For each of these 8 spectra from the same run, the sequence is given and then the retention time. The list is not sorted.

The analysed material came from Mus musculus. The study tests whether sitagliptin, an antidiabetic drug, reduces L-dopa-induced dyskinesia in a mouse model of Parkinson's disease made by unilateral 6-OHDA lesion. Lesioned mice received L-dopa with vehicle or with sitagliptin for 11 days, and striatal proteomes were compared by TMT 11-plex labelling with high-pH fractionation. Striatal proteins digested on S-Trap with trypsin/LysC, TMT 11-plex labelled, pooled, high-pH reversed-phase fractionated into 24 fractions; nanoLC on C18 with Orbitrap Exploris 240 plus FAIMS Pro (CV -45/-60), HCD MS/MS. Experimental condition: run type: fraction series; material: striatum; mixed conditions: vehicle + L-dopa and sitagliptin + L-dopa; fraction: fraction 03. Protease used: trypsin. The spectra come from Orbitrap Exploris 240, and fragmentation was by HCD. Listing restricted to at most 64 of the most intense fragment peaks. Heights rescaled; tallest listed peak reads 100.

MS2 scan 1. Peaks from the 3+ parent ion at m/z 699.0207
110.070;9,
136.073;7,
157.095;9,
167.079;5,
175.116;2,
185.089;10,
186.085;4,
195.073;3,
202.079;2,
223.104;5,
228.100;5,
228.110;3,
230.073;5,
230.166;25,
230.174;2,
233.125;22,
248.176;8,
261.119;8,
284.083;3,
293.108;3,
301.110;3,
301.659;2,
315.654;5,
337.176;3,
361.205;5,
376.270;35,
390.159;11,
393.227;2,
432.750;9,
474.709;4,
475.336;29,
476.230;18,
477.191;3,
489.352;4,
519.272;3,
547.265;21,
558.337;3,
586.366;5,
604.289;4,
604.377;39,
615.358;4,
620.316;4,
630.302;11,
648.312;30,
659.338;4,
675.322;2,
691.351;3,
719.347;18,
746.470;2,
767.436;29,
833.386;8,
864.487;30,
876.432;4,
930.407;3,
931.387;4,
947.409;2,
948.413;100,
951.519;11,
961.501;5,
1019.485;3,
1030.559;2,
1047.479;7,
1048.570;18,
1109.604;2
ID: (tmt)-MDATANDVPSPYEVK(tmt) (0.99)
Explained peaks: 376.270 y1 +K(tmt); 475.336 y2 +V; 604.377 y3 +E; 767.436 y4 +Y; 864.487 y5 +P; 432.750 y5^2; 951.519 y6 +S; 1048.570 y7 +P; 361.205 b1 +(tmt)-M; 476.230 b2 +D; 547.265 b3 +A; 648.312 b4 +T; 719.347 b5 +A; 833.386 b6 +N; 948.413 b7 +D; 1047.479 b8 +V; 586.366 y3-H2O; 1030.559 y7-H2O; 630.302 b4-H2O; 930.407 b7-H2O; 931.387 b7-NH3; 519.272 a3; 620.316 a4; 691.351 a5; 1019.485 a8; 157.095 int(PS-CO); 167.079 int(PS-H2O); 185.089 int(PS); 186.085 int(AN); 202.079 int(ND-CO); 230.073 int(ND); 233.125 int(PY-CO); 261.119 int(PY); 293.108 int(YE); 301.110 int(AND); 390.159 int(PYE); 477.191 int(SPYE); 136.073 Imm-Y; 230.166 intact tag
Retention time: 67.4 min

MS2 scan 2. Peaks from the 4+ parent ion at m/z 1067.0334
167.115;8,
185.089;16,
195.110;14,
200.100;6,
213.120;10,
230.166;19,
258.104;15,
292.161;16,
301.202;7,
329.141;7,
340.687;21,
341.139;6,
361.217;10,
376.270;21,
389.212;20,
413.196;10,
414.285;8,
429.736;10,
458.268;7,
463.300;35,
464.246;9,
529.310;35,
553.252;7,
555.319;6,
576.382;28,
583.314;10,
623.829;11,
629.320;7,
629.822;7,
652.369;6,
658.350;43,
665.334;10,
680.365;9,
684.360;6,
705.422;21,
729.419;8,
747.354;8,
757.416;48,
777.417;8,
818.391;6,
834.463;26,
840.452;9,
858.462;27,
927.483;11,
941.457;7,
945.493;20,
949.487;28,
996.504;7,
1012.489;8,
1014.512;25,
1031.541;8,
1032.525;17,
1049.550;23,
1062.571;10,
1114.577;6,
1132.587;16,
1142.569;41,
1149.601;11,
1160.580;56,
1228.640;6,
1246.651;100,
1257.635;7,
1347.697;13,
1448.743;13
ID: (tmt)-ALDEVTSSQPPPPPPPPPPTQEAQETTPSLDEELSK(tmt) (0.99)
Explained peaks: 376.270 y1 +K(tmt); 463.300 y2 +S; 576.382 y3 +L; 705.422 y4 +E; 834.463 y5 +E; 949.487 y6 +D; 1062.571 y7 +L; 1149.601 y8 +S; 1246.651 y9 +P; 623.829 y9^2; 1347.697 y10 +T; 1448.743 y11 +T; 301.202 b1 +(tmt)-A; 414.285 b2 +L; 529.310 b3 +D; 658.350 b4 +E; 757.416 b5 +V; 858.462 b6 +T; 945.493 b7 +S; 1032.525 b8 +S; 1160.580 b9 +Q; 1257.635 b10 +P; 1228.640 y9-H2O; 840.452 b6-H2O; 927.483 b7-H2O; 1014.512 b8-H2O; 1142.569 b9-H2O; 729.419 a5; 1132.587 a9; 167.115 int(PP-CO); 185.089 int(PS); 195.110 int(PP); 200.100 int(AQ); 258.104 int(QE); 292.161 int(PPP); 329.141 int(QEA); 389.212 int(PPPP); 413.196 int(PSLD); 553.252 int(PPTQE); 583.314 int(PPPPPP); 230.166 intact tag
Retention time: 90.1 min

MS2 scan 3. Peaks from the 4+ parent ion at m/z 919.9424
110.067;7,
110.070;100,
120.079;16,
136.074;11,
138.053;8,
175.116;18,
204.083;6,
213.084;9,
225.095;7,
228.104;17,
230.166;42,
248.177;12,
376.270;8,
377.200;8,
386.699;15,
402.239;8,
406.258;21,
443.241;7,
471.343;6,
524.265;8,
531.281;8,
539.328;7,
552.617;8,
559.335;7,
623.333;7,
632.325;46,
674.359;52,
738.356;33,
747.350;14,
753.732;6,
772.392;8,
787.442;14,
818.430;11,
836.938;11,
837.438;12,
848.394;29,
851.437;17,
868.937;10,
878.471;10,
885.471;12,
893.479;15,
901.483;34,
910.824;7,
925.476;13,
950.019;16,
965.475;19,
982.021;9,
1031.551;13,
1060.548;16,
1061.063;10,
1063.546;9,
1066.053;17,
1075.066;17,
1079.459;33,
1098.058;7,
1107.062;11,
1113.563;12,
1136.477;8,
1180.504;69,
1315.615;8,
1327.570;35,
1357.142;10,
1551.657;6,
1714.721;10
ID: (tmt)-M(ox)FVDLNPDSDK(tmt)IIYSHFTC(cam)ATDTENIR (0.99)
Explained peaks: 175.116 y1 +R; 402.239 y3 +NI; 531.281 y4 +E; 632.325 y5 +T; 747.350 y6 +D; 848.394 y7 +T; 1079.459 y9 +C(cam)A; 1180.504 y10 +T; 1327.570 y11 +F; 1551.657 y13 +SH; 1714.721 y14 +Y; 377.200 b1 +(tmt)-M(ox); 524.265 b2 +F; 623.333 b3 +V; 738.356 b4 +D; 851.437 b5 +L; 965.475 b6 +N; 868.937 b11^2; 925.476 b12^2 +I; 982.021 b13^2 +I; 1063.546 b14^2 +Y; 1107.062 b15^2 +S; 559.335 b3-CH4SO; 674.359 b4-CH4SO; 787.442 b5-CH4SO; 901.483 b6-CH4SO; 1113.563 b8-CH4SO; 1315.615 b10-CH4SO; 1098.058 b15-H2O^2; 213.084 int(PD); 225.095 int(SH); 471.343 int(K(tmt)I); 772.392 int(PDSDK(tmt)); 885.471 int(PDSDK(tmt)I); 110.070 Imm-H; 120.079 Imm-F; 136.074 Imm-Y; 230.166 intact tag
Retention time: 83.2 min

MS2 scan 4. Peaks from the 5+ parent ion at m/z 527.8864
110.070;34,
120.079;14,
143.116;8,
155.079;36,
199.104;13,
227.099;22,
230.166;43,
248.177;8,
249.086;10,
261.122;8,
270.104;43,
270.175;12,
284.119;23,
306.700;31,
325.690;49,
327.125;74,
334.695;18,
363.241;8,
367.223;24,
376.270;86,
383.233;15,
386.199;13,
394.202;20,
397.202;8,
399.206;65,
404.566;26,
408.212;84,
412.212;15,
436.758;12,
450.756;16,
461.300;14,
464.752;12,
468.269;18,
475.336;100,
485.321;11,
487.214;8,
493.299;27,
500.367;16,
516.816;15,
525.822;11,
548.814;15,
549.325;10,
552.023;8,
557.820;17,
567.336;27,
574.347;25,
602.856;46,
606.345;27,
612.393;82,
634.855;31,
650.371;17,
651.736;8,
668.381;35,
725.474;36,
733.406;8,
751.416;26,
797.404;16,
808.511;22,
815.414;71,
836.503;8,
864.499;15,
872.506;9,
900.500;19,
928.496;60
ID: (tmt)-HTVTM(ox)IPGDGIGPELM(ox)LHVK(tmt) (0.99)
Explained peaks: 376.270 y1 +K(tmt); 475.336 y2 +V; 612.393 y3 +H; 306.700 y3^2; 725.474 y4 +L; 363.241 y4^2; 872.506 y5 +M(ox); 436.758 y5^2; 493.299 y6^2 +L; 557.820 y7^2 +E; 606.345 y8^2 +P; 404.566 y8^3; 634.855 y9^2 +G; 367.223 b1 +(tmt)-H; 468.269 b2 +T; 567.336 b3 +V; 668.381 b4 +T; 334.695 b4^2; 815.414 b5 +M(ox); 408.212 b5^2; 928.496 b6 +I; 464.752 b6^2; 808.511 y5-CH4SO; 461.300 y6-CH4SO^2; 525.822 y7-CH4SO^2; 548.814 y7-H2O^2; 574.347 y8-CH4SO^2; 602.856 y9-CH4SO^2; 549.325 b3-H2O; 650.371 b4-H2O; 325.690 b4-H2O^2; 751.416 b5-CH4SO; 797.404 b5-H2O; 399.206 b5-H2O^2; 864.499 b6-CH4SO; 900.500 a6; 155.079 int(PG); 199.104 int(PE-CO); 227.099 int(PE); 249.086 int(TM(ox)); 261.122 int(M(ox)I); 270.104 int(PGD); 284.119 int(GPE); 327.125 int(PGDG); 397.202 int(IGPE); 487.214 int(PELM(ox)); 110.070 Imm-H; 230.166 intact tag
Retention time: 64.5 min

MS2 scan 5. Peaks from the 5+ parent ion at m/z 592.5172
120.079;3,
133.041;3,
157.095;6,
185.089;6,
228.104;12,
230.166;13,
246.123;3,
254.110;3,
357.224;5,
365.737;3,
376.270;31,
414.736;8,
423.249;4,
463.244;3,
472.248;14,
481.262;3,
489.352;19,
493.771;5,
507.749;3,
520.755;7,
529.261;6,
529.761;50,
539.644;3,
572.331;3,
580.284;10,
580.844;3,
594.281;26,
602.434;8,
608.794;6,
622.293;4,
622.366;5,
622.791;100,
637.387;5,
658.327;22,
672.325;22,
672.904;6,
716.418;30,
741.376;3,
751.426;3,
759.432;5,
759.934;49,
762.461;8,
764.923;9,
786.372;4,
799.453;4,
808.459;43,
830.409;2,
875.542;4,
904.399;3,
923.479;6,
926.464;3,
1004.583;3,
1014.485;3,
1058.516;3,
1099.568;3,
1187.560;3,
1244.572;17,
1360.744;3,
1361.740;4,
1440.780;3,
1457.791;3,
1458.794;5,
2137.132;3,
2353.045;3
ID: (tmt)-VRLDDDDEGVPSSALREIC(cam)LLK(tmt) (0.99)
Explained peaks: 376.270 y1 +K(tmt); 489.352 y2 +L; 602.434 y3 +L; 762.461 y4 +C(cam); 875.542 y5 +I; 1004.583 y6 +E; 580.844 y7^2 +R; 637.387 y8^2 +L; 672.904 y9^2 +A; 716.418 y10^2 +S; 759.934 y11^2 +S; 808.459 y12^2 +P; 572.331 y13^3 +V; 357.224 b4^2; 414.736 b5^2 +D; 472.248 b6^2 +D; 1058.516 b7 +D; 529.761 b7^2; 1187.560 b8 +E; 594.281 b8^2; 1244.572 b9 +G; 622.791 b9^2; 672.325 b10^2 +V; 786.372 b19^3; 751.426 y11-NH3^2; 799.453 y12-H2O^2; 926.464 b6-NH3; 463.244 b6-H2O^2; 520.755 b7-H2O^2; 157.095 int(GV); 185.089 int(PS); 133.041 Imm-C(cam); 230.166 intact tag
Retention time: 86.7 min

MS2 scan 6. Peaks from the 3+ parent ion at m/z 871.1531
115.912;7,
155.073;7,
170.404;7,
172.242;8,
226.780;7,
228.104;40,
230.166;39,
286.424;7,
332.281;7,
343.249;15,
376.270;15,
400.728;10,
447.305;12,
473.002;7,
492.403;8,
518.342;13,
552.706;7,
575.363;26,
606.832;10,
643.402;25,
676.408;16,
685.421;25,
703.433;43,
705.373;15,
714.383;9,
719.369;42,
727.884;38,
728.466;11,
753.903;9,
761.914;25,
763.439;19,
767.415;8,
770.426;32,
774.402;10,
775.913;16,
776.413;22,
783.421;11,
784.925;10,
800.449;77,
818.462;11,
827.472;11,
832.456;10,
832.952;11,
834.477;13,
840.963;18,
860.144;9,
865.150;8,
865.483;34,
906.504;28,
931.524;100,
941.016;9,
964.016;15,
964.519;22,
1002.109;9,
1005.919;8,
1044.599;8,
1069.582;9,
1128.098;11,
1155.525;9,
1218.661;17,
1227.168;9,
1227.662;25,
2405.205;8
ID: (tmt)-LWRDGRGAAQNIIPASTGAAK(tmt) (0.99)
Explained peaks: 376.270 y1 +K(tmt); 447.305 y2 +A; 518.342 y3 +A; 575.363 y4 +G; 676.408 y5 +T; 763.439 y6 +S; 834.477 y7 +A; 931.524 y8 +P; 1044.599 y9 +I; 906.504 y17^2; 964.016 y18^2 +D; 343.249 b1 +(tmt)-L; 685.421 b3 +WR; 800.449 b4 +D; 400.728 b4^2; 606.832 b9^2; 727.884 b11^2 +QN; 840.963 b13^2 +II; 783.421 b4-NH3; 719.369 b11-NH3^2; 775.913 b12-NH3^2; 832.456 b13-NH3^2; 865.150 parent-H2O^3; 865.483 parent-NH3^3; 230.166 intact tag; 776.413 b12-NH3^2 isotope; 832.952 b13-NH3^2 isotope; 964.519 y18^2 isotope
Retention time: 58.6 min

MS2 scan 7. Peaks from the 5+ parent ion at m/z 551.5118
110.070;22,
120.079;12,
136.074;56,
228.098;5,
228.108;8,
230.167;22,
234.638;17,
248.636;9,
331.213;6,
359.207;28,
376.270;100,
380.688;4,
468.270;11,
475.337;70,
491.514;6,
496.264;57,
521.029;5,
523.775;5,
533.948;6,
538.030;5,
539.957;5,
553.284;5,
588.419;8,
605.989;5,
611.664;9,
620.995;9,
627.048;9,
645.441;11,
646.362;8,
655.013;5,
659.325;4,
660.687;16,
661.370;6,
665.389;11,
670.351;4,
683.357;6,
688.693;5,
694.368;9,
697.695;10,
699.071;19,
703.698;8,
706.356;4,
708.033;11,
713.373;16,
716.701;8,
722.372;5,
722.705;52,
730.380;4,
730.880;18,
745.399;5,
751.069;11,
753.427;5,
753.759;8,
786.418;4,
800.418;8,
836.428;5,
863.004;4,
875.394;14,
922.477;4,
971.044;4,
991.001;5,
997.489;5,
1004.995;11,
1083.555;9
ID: (tmt)-EHYTDLK(tmt)DRPFFTGLVK(tmt) (0.99)
Explained peaks: 376.270 y1 +K(tmt); 475.337 y2 +V; 588.419 y3 +L; 645.441 y4 +G; 627.048 y12^3; 665.389 y13^3 +D; 699.071 y14^3 +T; 753.427 y15^3 +Y; 359.207 b1 +(tmt)-E; 496.264 b2 +H; 248.636 b2^2; 659.325 b3 +Y; 380.688 b4^2 +T; 875.394 b5 +D; 730.880 b8^2 +LK(tmt)D; 620.995 b11^3 +RPF; 703.698 b13^3 +FT; 1083.555 b14^2 +G; 722.705 b14^3; 722.372 b8-NH3^2; 800.418 b9-NH3^2; 922.477 b11-NH3^2; 331.213 a1; 468.270 a2; 110.070 Imm-H; 120.079 Imm-F; 136.074 Imm-Y; 230.167 intact tag; 753.759 y15^3 isotope
Retention time: 65.7 min

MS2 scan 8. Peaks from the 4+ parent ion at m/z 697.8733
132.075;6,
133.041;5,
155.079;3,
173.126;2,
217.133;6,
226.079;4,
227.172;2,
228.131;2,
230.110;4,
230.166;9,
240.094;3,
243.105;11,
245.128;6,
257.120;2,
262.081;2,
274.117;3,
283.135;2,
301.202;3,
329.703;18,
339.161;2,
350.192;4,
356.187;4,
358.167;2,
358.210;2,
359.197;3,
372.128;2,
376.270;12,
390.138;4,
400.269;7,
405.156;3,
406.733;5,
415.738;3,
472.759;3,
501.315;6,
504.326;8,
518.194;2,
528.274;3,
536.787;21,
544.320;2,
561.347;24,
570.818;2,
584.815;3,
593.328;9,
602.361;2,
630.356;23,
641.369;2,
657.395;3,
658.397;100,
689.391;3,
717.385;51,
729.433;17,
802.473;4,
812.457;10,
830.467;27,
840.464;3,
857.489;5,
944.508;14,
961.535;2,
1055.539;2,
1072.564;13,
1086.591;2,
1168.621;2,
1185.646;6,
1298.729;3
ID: (tmt)-AVTESINQLIMLC(cam)TQQAPGQK(tmt) (0.99)
Explained peaks: 376.270 y1 +K(tmt); 504.326 y2 +Q; 561.347 y3 +G; 658.397 y4 +P; 329.703 y4^2; 729.433 y5 +A; 857.489 y6 +Q; 1086.591 y8 +TQ; 301.202 b1 +(tmt)-A; 400.269 b2 +V; 501.315 b3 +T; 630.356 b4 +E; 717.385 b5 +S; 830.467 b6 +I; 944.508 b7 +N; 1072.564 b8 +Q; 1185.646 b9 +L; 1298.729 b10 +I; 544.320 y3-NH3; 641.369 y4-NH3; 840.464 y6-NH3; 812.457 b6-H2O; 1055.539 b8-NH3; 1168.621 b9-NH3; 602.361 a4; 689.391 a5; 802.473 a6; 155.079 int(PG); 217.133 int(IM-CO); 227.172 int(LI); 228.131 int(IN); 230.110 int(TQ); 243.105 int(NQ); 245.128 int(IM); 257.120 int(QQ); 262.081 int(C(cam)T); 274.117 int(LC(cam)); 283.135 int(PGQ); 356.187 int(INQ); 358.167 int(TQQ); 358.210 int(LIM); 372.128 int(C(cam)TQ-H2O); 390.138 int(C(cam)TQ); 405.156 int(MLC(cam)); 518.194 int(C(cam)TQQ); 133.041 Imm-C(cam); 230.166 intact tag
Retention time: 100.2 min